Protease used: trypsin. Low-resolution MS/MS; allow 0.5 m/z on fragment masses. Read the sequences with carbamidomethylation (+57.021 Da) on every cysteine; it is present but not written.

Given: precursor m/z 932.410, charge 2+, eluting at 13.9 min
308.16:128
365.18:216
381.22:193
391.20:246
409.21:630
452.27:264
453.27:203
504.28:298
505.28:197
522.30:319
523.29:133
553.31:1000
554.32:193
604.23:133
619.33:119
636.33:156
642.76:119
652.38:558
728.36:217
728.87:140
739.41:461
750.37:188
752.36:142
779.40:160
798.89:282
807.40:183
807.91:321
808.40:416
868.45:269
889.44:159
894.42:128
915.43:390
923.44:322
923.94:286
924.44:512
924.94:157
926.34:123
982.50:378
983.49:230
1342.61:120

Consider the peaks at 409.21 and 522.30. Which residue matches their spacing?
Gap of 113.09 observed, consistent with residue mass 113.08 for leucine or isoleucine (L/I).

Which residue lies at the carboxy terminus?
R = arginine.

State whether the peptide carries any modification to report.
Nope.

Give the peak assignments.
452.27: y3 +NYR, 553.31: y4 +T, 652.38: y5 +V, 739.41: y6 +S, 868.45: y7 +E, 982.50: y8 +N, 1342.61: y11 +NDM, 728.36: y12²⁺ +I, 807.40: y14²⁺ +GT, 308.16: b3 +SYG, 409.21: b4 +T, 522.30: b5 +I, 636.33: b6 +N, 391.20: b4-H2O, 504.28: b5-H2O, 619.33: b6-NH3, 381.22: a4, 923.44: precursor-H2O²⁺, 523.29: b5 M+1, 554.32: y4 M+1, 983.49: y8 M+1

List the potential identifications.
1. SYGTINDMNESVTNYR [99%]

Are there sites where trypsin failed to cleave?
Count: 0.

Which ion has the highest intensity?
The m/z 553.31 peak is y4, meaning the last 4 residues (TNYR), charge 1+.

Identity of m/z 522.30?
The peak at m/z 522.30 is assigned to b5, which represents the first 5 residues (SYGTI), charge 1+.

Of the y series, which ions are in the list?
y3, y4, y5, y6, y7, y8, y11, y12 and y14.